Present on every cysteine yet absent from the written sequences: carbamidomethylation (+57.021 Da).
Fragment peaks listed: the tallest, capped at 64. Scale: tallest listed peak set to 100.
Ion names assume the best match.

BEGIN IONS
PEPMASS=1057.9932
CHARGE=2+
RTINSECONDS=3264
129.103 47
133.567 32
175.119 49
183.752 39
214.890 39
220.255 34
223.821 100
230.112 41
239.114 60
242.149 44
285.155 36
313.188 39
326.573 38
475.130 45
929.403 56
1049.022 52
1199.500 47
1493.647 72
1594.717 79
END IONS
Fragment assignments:
- y1, 175.119
- y7, 929.403
- y12, 1493.647
- y13, 1594.717
- b3, 242.149
- b4, 313.188
Possible peptides:
1. AVAAAHTFFVGNPEHMEMR [0.90]
Elemental formula: C93H139N27O26S2 | Calculated monoisotopic mass: 2113.9826 Da | Explained intensity: 36% | Bonds covered: 6 of 18 | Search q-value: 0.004 | Observed mass: 2113.972 Da

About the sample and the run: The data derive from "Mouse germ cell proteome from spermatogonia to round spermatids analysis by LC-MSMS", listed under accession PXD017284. The sample was taken from Mus musculus. Experimental condition: material: male germ cells; fraction: fraction 3. Enzyme used for proteolysis: trypsin. Spectra were recorded on Q Exactive HF using HCD fragmentation.